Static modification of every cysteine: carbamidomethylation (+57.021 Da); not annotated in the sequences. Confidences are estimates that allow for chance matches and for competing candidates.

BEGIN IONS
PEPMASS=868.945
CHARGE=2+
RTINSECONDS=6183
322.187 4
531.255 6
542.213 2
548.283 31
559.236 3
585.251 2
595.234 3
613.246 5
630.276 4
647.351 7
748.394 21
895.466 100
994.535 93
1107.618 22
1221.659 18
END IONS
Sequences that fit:
1) IATDDNLVFTVPEFR [near certain]
Mods: none
Theoretical neutral mass: 1735.8781 Da
Cleavages seen: 8 of 14
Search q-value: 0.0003
Source protein: Collagen alpha-3(VI) chain (COL6A3, P12111)
Location: 392-406
Taxon: Homo sapiens
Measured neutral mass: 1735.875 Da
Annotation:
m/z 322.19: y2
m/z 548.28: y4
m/z 647.35: y5
m/z 748.39: y6
m/z 895.47: y7
m/z 994.54: y8
m/z 1107.62: y9
m/z 1221.66: y10
m/z 630.28: b6
m/z 531.26: y4-NH3
m/z 613.25: b6-NH3

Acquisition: The sample derives from Homo sapiens. The sample: clinical group: ovarian cancer metastasis; extract: ECM enrichment, urea solubilization, trypsin digest. Enzyme used for proteolysis: trypsin. Instrument | Q Exactive.